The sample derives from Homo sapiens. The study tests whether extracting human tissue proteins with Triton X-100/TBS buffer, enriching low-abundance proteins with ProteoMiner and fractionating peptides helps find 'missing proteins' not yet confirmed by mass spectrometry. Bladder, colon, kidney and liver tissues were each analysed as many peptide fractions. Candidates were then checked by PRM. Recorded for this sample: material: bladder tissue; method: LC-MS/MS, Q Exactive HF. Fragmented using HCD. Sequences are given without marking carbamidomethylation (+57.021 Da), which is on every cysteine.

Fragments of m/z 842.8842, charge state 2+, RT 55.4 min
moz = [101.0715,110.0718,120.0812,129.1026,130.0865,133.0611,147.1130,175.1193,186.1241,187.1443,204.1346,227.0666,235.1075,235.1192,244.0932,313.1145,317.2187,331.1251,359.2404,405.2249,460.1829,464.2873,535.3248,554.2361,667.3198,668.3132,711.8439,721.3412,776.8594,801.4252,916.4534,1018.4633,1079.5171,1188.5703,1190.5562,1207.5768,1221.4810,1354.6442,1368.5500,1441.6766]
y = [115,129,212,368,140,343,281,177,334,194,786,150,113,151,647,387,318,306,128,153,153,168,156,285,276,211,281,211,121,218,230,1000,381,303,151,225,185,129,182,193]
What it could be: {"N(+0.98)QSFQYDHEAFLGK": 0.75, "NQ(+0.98)SFQYDHEAFLGK": 0.25}
Same sequence; the site is what is uncertain.
Protein: Reticulocalbin-1 (RCN1, Q15293)
Measured neutral mass: 1683.754 Da
Fragment annotation for the first candidate:
ion	m/z
y1 +K	147.1130
y2 +G	204.1346
y3 +L	317.2187
y4 +F	464.2873
y5 +A	535.3248
y7 +HE	801.4252
y8 +D	916.4534
y9 +Y	1079.5171
y10 +Q	1207.5768
y11 +F	1354.6442
y12 +S	1441.6766
y12(2+)	721.3412
b2 +N(+0.98)Q	244.0932
b3 +S	331.1251
b10	1221.4810
b11 +F	1368.5500
y1-H2O	129.1026
y1-NH3	130.0865
y2-H2O	186.1241
y10-NH3	1190.5562
y13-NH3(2+)	776.8594
b2-NH3	227.0666
b3-H2O	313.1145
b4-H2O	460.1829
int SF	235.1075
imm Q	101.0715
imm H	110.0718
imm F	120.0812